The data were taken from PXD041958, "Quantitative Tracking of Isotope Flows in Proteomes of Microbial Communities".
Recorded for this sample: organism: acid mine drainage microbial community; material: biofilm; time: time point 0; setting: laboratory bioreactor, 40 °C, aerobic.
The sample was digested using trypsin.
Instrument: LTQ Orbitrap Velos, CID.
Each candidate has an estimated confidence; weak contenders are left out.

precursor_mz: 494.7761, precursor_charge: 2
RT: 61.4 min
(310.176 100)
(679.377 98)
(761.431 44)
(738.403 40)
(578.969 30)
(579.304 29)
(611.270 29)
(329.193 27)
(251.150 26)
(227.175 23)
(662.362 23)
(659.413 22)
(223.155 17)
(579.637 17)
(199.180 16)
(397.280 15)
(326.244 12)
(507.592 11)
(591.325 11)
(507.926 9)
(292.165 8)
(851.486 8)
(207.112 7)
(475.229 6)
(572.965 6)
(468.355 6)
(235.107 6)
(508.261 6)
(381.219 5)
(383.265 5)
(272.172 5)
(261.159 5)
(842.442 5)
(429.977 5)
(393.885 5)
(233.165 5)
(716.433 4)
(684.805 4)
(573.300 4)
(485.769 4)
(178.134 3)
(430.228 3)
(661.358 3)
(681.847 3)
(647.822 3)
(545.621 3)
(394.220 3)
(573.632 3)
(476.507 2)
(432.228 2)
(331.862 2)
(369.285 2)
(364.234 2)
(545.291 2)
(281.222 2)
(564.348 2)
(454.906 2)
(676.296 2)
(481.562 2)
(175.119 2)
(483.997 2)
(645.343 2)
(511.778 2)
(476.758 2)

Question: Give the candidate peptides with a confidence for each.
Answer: HISLLDYK, probability 98%

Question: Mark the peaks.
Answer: {"310.176": "y2", "679.377": "b6", "738.403": "y6", "251.150": "b2", "223.155": "a2", "292.165": "y2-H2O", "851.486": "y7", "842.442": "b7", "485.769": "prec-H2O++", "564.348": "b5"}

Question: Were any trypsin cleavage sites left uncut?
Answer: None.

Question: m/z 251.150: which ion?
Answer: For m/z 251.150, the assignment is b2: the first 2 residues (HI), charge 1+.

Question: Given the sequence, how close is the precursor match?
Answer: Theory gives m/z 494.7767; the error is then -1.3 ppm.

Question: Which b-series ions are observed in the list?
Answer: b2, b5, b6 and b7.